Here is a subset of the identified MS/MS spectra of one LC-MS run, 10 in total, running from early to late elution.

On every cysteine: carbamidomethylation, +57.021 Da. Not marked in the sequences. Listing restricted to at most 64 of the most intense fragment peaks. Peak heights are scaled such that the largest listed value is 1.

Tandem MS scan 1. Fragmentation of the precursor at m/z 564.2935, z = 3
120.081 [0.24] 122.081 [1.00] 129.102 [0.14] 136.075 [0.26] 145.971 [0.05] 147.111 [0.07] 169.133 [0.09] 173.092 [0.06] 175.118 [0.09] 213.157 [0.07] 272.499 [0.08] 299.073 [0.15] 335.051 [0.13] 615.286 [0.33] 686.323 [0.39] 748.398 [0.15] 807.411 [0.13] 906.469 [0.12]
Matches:
1. VSQHNIQVVAGYYGR (prob. 90%)
Intensity explained: 37%
Annotated peaks: 136.08 (Imm-Y) | 175.12 (y1) | 615.29 (y5) | 686.32 (y6) | 807.41 (b7) | 906.47 (b8)

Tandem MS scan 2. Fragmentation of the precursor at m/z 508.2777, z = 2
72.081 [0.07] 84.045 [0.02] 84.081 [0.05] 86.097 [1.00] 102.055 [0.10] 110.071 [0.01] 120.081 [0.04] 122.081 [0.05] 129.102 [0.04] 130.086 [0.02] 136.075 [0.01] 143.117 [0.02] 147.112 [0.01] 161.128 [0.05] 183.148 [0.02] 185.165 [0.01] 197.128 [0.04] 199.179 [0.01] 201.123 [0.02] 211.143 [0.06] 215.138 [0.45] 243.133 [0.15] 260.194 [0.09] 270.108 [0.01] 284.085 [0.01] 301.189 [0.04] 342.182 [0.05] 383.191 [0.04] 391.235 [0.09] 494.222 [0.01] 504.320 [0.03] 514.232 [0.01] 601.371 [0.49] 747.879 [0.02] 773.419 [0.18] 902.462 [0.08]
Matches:
1. LEGDPLMIK (prob. 99%)
Intensity explained: 89%
Annotated peaks: 84.05 (Imm-E-H2O) | 84.08 (Imm-K-NH3) | 86.10 (Imm-L/I) | 102.06 (Imm-E) | 129.10 (y1-H2O) | 130.09 (y1-NH3) | 147.11 (y1) | 183.15 (PL-CO internal) | 211.14 (PL internal) | 215.14 (a2) | 243.13 (b2) | 260.19 (y2) | 270.11 (GDP internal) | 301.19 (y5++) | 342.18 (PLM internal) | 383.19 (GDPL internal) | 391.24 (y3) | 494.22 (b5-H2O) | 504.32 (y4) | 601.37 (y5) | 773.42 (y7) | 902.46 (y8)

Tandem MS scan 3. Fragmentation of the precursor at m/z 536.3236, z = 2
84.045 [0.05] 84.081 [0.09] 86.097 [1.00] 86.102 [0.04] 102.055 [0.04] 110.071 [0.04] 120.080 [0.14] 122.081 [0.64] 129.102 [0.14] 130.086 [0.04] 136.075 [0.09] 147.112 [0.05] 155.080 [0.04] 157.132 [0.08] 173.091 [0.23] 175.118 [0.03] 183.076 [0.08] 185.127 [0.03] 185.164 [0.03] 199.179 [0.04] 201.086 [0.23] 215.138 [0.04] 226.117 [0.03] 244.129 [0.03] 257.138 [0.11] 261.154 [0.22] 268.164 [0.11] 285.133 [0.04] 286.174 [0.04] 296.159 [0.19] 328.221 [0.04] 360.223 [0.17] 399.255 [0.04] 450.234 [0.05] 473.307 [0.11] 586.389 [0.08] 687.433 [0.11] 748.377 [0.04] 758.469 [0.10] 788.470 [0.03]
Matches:
1. EALATLIVNK (prob. 99%)
Intensity explained: 69%
Annotated peaks: 84.05 (Imm-E-H2O) | 84.08 (Imm-K-NH3) | 86.10 (Imm-L/I) | 102.06 (a1) | 129.10 (y1-H2O) | 130.09 (y1-NH3) | 147.11 (y1) | 157.13 (AL-CO internal) | 173.09 (a2) | 183.08 (b2-H2O) | 185.13 (AL internal) | 201.09 (b2) | 215.14 (TL internal) | 244.13 (y2-NH3) | 261.15 (y2) | 286.17 (a3) | 296.16 (b3-H2O) | 328.22 (TLI internal) | 360.22 (y3) | 399.26 (LATL internal) | 473.31 (y4) | 586.39 (y5) | 687.43 (y6) | 758.47 (y7)

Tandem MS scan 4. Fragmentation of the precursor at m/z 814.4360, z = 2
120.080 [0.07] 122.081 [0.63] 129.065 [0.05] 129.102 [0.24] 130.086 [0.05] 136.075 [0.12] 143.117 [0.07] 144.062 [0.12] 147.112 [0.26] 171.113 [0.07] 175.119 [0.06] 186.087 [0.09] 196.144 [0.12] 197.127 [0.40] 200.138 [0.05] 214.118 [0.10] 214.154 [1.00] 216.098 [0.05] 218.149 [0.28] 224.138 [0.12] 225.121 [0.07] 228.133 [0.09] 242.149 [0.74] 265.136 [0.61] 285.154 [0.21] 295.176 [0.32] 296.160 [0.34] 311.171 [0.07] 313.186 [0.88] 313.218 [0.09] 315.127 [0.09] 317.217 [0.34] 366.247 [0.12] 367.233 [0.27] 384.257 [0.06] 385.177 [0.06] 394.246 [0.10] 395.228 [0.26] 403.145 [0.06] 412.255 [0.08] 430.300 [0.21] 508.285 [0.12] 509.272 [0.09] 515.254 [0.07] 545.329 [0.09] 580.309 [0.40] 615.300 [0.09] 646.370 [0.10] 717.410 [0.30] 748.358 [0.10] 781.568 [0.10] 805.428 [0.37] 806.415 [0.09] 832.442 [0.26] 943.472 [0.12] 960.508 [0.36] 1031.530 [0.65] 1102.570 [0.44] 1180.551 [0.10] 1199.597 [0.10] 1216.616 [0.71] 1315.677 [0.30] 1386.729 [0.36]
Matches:
1. QLAVNAAQDATDIVAK (prob. 99%)
Intensity explained: 76%
Annotated peaks: 129.10 (y1-H2O) | 130.09 (y1-NH3) | 143.12 (AV-CO internal) | 147.11 (y1) | 171.11 (AV internal) | 186.09 (NA internal) | 200.14 (y2-H2O) | 214.12 (VN internal) | 214.15 (a2) | 218.15 (y2) | 224.14 (b2-H2O) | 225.12 (b2-NH3) | 242.15 (b2) | 285.15 (AVN internal) | 295.18 (b3-H2O) | 296.16 (b3-NH3) | 313.19 (b3) | 315.13 (AQD internal) | 317.22 (y3) | 384.26 (a4) | 394.25 (b4-H2O) | 395.23 (b4-NH3) | 403.15 (DATD internal) | 412.26 (b4) | 430.30 (y4) | 508.29 (b5-H2O) | 509.27 (b5-NH3) | 545.33 (y5) | 580.31 (b6-NH3) | 646.37 (y6) | 717.41 (y7) | 805.43 (p-H2O++) | 832.44 (y8) | 943.47 (y9-NH3) | 960.51 (y9) | 1031.53 (y10) | 1102.57 (y11) | 1180.55 (b12-H2O) | 1199.60 (y12-NH3) | 1216.62 (y12) | 1315.68 (y13) | 1386.73 (y14)

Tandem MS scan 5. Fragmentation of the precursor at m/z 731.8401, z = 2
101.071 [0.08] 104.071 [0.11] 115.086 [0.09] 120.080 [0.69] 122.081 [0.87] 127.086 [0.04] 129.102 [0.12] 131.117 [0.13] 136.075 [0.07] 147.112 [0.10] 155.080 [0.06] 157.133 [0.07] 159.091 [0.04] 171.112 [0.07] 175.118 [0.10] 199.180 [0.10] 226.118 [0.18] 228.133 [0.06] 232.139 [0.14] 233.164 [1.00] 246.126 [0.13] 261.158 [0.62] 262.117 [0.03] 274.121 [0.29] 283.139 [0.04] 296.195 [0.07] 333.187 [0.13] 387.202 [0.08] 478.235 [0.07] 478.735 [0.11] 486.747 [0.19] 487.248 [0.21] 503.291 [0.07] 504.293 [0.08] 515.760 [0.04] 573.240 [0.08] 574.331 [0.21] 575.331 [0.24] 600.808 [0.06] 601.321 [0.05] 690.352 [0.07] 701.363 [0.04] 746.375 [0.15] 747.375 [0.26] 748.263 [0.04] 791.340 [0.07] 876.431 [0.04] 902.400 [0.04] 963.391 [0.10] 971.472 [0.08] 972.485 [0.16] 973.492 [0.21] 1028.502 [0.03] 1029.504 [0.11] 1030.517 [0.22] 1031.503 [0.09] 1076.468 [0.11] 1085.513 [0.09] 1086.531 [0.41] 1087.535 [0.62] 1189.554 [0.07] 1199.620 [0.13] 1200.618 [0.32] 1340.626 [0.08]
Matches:
1. ICILGDAFHCEK (prob. 98%)
Intensity explained: 18%
Annotated peaks: 120.08 (Imm-F) | 129.10 (y1-H2O) | 147.11 (y1) | 246.13 (a2) | 274.12 (b2) | 387.20 (b3) | 573.24 (y4) | 791.34 (y6) | 963.39 (y8) | 1076.47 (y9) | 1189.55 (y10)

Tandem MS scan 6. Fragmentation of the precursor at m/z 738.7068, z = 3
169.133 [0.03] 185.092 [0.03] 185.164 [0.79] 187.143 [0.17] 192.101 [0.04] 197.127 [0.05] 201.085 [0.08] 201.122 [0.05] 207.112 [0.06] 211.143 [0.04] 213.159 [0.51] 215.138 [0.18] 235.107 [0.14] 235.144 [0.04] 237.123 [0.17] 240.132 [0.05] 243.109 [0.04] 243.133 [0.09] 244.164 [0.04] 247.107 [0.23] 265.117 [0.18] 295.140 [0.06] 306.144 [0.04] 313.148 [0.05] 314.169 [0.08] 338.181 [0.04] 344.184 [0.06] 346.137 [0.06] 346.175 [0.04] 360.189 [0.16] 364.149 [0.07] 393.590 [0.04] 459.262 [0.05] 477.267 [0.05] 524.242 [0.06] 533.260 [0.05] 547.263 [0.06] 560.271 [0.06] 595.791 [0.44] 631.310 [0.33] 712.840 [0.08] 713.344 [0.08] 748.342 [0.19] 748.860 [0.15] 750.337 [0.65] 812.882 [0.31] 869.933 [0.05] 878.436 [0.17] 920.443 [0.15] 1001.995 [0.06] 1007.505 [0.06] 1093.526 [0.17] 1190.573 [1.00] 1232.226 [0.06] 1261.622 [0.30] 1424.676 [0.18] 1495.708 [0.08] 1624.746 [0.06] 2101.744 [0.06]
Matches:
1. LVYTIEAYAPSQKPEGERY (prob. 99%)
Intensity explained: 82%
Annotated peaks: 185.09 (PS internal) | 185.16 (a2) | 187.14 (TI-CO internal) | 197.13 (TI-H2O internal) | 201.09 (EA internal) | 207.11 (AY-CO internal) | 213.16 (b2) | 215.14 (TI internal) | 235.11 (AY internal) | 237.12 (YT-CO internal) | 243.13 (IE internal) | 247.11 (YT-H2O internal) | 265.12 (YT internal) | 295.14 (PSQ-H2O internal) | 306.14 (AYA internal) | 313.15 (PSQ internal) | 314.17 (IEA internal) | 338.18 (y2) | 346.14 (EAY-H2O internal) | 364.15 (EAY internal) | 459.26 (b4-H2O) | 477.27 (b4) | 524.24 (y4) | 547.26 (y9++) | 595.79 (y10++) | 631.31 (y11++) | 712.84 (y12++) | 713.34 (y12++ 13C) | 750.34 (y6) | 812.88 (y14++) | 878.44 (y7) | 1093.53 (y9) | 1190.57 (y10) | 1261.62 (y11) | 1424.68 (y12) | 1495.71 (y13) | 1624.75 (y14)

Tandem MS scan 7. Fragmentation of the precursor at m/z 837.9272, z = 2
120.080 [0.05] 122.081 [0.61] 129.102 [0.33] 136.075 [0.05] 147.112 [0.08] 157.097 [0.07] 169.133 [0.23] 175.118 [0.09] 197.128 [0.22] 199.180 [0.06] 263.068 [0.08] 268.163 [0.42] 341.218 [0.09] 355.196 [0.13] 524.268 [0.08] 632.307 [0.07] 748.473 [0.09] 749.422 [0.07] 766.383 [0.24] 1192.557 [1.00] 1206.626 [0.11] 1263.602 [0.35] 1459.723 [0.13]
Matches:
1. KSPVAPDVDLEFMAR (prob. 90%)
Intensity explained: 65%
Annotated peaks: 120.08 (Imm-F) | 169.13 (PV-CO internal) | 175.12 (y1) | 197.13 (PV internal) | 268.16 (PVA internal) | 355.20 (SPVA internal) | 524.27 (y4) | 632.31 (y11++) | 766.38 (y6) | 1192.56 (y10) | 1263.60 (y11) | 1459.72 (y13)

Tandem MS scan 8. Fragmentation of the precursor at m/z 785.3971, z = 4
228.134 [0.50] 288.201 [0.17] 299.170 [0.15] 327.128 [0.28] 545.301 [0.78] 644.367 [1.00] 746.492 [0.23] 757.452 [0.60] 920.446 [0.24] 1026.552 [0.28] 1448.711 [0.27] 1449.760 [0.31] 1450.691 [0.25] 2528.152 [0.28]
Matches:
1. GAVAFDQEGKDHPVQLFPGGDSELVQELR (prob. 90%)
Intensity explained: 70%
Annotated peaks: 228.13 (b3) | 288.20 (y2) | 299.17 (b4) | 327.13 (PGGD internal) | 545.30 (y4) | 644.37 (y5) | 757.45 (y6) | 920.45 (b17++)

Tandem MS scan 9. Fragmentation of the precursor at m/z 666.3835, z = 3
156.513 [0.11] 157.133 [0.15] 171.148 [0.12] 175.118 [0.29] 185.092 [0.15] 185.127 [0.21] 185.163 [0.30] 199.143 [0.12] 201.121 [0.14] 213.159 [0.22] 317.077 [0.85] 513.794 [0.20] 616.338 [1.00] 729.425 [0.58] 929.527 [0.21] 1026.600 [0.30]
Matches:
1. VLSSIIAATDPSLLAQIER (prob. 90%)
Intensity explained: 76%
Annotated peaks: 157.13 (IA-CO internal) | 175.12 (y1) | 185.09 (PS internal) | 185.13 (IA internal) | 185.16 (a2) | 201.12 (LS internal) | 213.16 (b2) | 513.79 (y9++) | 616.34 (y5) | 729.43 (y6) | 929.53 (y8) | 1026.60 (y9)

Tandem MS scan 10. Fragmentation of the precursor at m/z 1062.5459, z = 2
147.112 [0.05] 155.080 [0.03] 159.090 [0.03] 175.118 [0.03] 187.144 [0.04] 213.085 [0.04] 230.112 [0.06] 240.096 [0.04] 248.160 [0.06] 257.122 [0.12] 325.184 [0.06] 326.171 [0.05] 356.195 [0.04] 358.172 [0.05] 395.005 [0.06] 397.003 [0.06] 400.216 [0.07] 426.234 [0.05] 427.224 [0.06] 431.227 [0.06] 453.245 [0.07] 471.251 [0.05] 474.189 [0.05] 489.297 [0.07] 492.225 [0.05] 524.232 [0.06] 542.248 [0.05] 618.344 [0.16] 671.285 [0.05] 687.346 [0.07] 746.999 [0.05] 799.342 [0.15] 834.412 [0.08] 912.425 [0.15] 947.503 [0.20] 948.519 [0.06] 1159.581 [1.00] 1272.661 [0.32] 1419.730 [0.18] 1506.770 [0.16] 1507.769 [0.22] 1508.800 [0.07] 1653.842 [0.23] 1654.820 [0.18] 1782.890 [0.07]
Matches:
1. LTQGAFSFLPDLTDEQITK (prob. 99%)
Intensity explained: 63%
Annotated peaks: 147.11 (y1) | 187.14 (a2) | 213.09 (PD internal) | 230.11 (TQ internal) | 248.16 (y2) | 257.12 (QGA internal) | 325.18 (b3-H2O) | 326.17 (b3-NH3) | 358.17 (TQGA internal) | 400.22 (b4) | 453.25 (b5-H2O) | 471.25 (b5) | 489.30 (y4) | 618.34 (y5) | 671.29 (PDLTDE internal) | 687.35 (b7-H2O) | 834.41 (y7) | 947.50 (y8) | 1159.58 (y10) | 1272.66 (y11) | 1419.73 (y12) | 1653.84 (y14)

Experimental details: Sample details: organism: marine phytoplankton community (marine metagenome); material: seawater particulate biomass on GFF filter; setting: coastal Antarctic surface ocean, shipboard incubation; treatment: iron. Digestion was done with trypsin. The instrument was Orbitrap Fusion.